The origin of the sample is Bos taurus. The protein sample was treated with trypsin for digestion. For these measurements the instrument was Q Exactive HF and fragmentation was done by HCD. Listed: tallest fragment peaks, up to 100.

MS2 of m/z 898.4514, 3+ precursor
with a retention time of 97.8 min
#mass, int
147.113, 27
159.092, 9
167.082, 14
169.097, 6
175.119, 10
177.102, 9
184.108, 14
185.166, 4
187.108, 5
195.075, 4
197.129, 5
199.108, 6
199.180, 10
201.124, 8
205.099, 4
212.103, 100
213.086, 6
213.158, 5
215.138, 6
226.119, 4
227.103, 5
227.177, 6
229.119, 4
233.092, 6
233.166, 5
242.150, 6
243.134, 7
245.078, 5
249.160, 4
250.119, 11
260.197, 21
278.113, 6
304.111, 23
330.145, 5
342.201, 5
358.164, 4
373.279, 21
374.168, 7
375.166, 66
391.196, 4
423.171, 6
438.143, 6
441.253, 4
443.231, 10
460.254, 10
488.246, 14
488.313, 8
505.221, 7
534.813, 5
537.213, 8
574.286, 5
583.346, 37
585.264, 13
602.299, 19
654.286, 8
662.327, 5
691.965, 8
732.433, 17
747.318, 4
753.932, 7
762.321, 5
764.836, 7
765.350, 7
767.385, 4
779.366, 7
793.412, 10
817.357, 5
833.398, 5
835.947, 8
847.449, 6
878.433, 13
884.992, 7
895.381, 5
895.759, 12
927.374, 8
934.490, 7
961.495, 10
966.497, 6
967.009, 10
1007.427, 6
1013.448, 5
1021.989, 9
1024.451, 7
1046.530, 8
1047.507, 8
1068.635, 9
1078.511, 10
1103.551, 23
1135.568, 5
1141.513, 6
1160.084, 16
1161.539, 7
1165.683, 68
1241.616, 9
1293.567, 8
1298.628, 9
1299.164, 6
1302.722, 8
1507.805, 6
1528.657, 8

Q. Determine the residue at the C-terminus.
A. K, lysine.

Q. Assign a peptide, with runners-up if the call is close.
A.
1. PNYLNC[Carbamidomethyl]YVYGFHPPQIEIDLLK (99%)

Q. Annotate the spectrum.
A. 212.10: b(2); 1165.68: y(10); 375.17: b(3); 583.35: y(10)++; 147.11: y(1); 1103.55: y(18)++; 260.20: y(2); 373.28: y(3); 602.30: b(5); 1160.08: y(19)++; 184.11: a(2); 488.25: b(4); 585.26: b(5)-NH3; 250.12: internal NY-CO; 199.18: internal LL-CO; 460.25: a(4); 1241.62: y(20)++; 1068.64: y(9); 177.10: internal GF-CO; 1298.63: y(21)++; 201.12: internal ID-CO; 488.31: y(4); 1302.72: y(11); 1528.66: b(12); 537.21: internal NC[Carbamidomethyl]YV; 1046.53: y(17)++; 884.99: y(15)++; 1024.45: b(8); 764.84: b(12)++; 753.93: y(13)++; 505.22: internal YGFH; 243.13: internal IE; 215.14: internal IE-CO; 423.17: internal C[Carbamidomethyl]YV; 278.11: internal NY; 227.18: internal LL; 1007.43: b(8)-NH3; 438.14: internal NC[Carbamidomethyl]Y; 242.15: internal QI; 762.32: b(6); 342.20: internal IDL; 534.81: y(9)++; 226.12: internal PQ; 205.10: internal GF; 391.20: internal NYL; 195.08: b(2)-NH3; 229.12: internal ID

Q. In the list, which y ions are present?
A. y1, y2, y3, y4, y9, y10, y11, y13, y15, y17, y18, y19, y20 and y21.

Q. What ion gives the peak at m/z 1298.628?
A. The ion observed at m/z 1298.628 is y(21)++. It represents the last 21 residues (NYLNCYVYGFHPPQIEIDLLK), charge 2+.

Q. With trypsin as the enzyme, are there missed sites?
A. It has none.